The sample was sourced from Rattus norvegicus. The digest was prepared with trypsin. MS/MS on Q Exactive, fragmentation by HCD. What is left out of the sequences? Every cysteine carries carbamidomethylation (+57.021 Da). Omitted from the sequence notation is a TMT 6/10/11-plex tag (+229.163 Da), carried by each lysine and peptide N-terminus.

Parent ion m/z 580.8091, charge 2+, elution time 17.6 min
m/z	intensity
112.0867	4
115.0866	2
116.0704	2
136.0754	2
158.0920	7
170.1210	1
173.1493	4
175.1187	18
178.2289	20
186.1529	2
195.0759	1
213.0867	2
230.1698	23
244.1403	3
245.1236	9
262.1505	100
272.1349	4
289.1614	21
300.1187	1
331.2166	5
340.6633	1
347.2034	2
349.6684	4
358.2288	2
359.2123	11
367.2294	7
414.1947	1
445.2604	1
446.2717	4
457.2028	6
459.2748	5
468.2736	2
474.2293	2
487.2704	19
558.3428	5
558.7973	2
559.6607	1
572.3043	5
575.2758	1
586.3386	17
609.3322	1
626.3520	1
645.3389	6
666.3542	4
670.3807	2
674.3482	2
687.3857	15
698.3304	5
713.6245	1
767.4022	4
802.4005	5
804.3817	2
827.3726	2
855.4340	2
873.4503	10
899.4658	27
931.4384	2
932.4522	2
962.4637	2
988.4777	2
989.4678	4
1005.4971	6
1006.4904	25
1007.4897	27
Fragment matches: 262.1505: y2 | 899.4658: b6 | 230.1698: whole tag | 487.2704: b2 | 175.1187: y1 | 586.3386: b3 | 687.3857: b4 | 359.2123: b1 | 245.1236: y2-NH3 | 158.0920: y1-NH3 | 457.2028: y4-NH3 | 802.4005: y7 | 558.3428: a3 | 459.2748: a2 | 331.2166: a1 | 112.0867: imm. R-NH3 | 244.1403: y2-H2O | 474.2293: y4 | 213.0867: internal-PD | 674.3482: y6 | 300.1187: internal-PDS | 575.2758: y5
Proposed peptides:
* EQVTPDSR, probability 0.99
PTMs: only the fixed ones; Chemical formula: C45[13C]4H82N13[15N]O18; Matched intensity: 59%; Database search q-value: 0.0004; Precursor neutral mass: 1159.604 Da; Residues the ladder does not order: P5-D6